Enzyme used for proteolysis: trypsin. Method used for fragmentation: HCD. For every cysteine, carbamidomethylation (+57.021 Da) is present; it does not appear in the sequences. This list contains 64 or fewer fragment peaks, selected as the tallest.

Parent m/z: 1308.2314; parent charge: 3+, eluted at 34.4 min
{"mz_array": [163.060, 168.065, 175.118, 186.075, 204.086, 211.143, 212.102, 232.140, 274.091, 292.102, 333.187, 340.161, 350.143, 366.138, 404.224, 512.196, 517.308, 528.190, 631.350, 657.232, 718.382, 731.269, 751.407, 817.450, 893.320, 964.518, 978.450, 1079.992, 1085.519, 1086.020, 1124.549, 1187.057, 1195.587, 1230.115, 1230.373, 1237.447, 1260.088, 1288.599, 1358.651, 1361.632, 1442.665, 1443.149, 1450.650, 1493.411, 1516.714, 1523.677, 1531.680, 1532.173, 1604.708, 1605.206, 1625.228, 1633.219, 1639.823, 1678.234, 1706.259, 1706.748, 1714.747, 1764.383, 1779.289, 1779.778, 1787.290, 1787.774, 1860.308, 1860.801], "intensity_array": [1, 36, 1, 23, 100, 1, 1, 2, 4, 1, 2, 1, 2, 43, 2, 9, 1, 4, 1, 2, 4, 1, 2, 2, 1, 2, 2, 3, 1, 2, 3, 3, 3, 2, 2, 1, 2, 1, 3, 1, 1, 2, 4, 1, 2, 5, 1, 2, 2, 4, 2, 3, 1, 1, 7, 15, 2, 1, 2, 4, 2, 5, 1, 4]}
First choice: ITPNNNGTYACFVSNLATGR, glycosylated (about 1753 Da of glycan, composition uncertain) (confidence 0.90)
Assigned peaks: HexNAc-2H2O (168.065), y1 (175.118), HexNAc-H2O (186.075), HexNAc (204.086), internal-PN (212.102), y2 (232.140), y3 (333.187), HexHexNAc (366.138), y4 (404.224), HexHexNAcFuc (512.196), y5 (517.308), Hex2HexNAc (528.190), y6 (631.350), y7 (718.382), y8 (817.450), y9 (964.518), y18^2 (978.450), Y0^2 (1085.519), Y0^2 M+1 (1086.020), y10 (1124.549), Y1^2 (1187.057), y11 (1195.587), Y1+Fuc^2 (1260.088), Y2^2 (1288.599), y12 (1358.651), Y2+Fuc^2 (1361.632), y13-17 (1442.665), Y4^2 (1450.650), y14 (1516.714), Y5^2 (1531.680), Y5^2 M+1 (1532.173)